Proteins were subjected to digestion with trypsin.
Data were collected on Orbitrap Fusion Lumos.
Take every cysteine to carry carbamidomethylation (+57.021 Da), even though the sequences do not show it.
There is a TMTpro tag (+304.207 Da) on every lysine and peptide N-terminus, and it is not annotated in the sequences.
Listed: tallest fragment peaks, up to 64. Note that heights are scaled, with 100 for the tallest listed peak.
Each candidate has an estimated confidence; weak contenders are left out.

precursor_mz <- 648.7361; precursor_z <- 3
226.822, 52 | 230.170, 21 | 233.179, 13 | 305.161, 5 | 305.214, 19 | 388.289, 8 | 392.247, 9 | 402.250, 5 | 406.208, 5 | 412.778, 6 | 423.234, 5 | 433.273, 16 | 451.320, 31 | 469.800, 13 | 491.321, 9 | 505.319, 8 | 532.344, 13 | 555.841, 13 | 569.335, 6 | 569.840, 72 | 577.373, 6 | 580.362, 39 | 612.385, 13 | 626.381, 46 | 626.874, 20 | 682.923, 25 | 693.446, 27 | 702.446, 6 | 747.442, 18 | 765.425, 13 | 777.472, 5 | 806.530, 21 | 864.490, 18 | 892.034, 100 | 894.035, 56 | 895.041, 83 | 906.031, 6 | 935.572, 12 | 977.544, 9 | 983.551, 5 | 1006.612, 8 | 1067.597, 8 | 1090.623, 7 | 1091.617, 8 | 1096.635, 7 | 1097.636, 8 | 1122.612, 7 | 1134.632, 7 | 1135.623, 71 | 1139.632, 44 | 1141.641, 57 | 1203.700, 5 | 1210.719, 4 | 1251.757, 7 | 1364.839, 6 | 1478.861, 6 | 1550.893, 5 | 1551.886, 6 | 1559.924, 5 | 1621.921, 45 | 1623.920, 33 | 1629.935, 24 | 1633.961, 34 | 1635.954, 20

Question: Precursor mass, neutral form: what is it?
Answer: 1943.186 Da. Working: subtract the proton mass 1.00728 from the m/z, then multiply by 3.

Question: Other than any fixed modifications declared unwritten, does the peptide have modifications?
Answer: None to report.

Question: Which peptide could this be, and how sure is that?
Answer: SKNAELIEK 0.99

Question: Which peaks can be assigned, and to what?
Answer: y1 at 451.320 | y2 at 580.362 | y3 at 693.446 | y4 at 806.530 | y5 at 935.572 | y6 at 1006.612 | b1 at 392.247 | b2^2 at 412.778 | b3^2 at 469.800 | b4^2 at 505.319 | b5^2 at 569.840 | b6 at 1251.757 | b6^2 at 626.381 | b7 at 1364.839 | b7^2 at 682.923 | b8^2 at 747.442 | intact tag at 305.214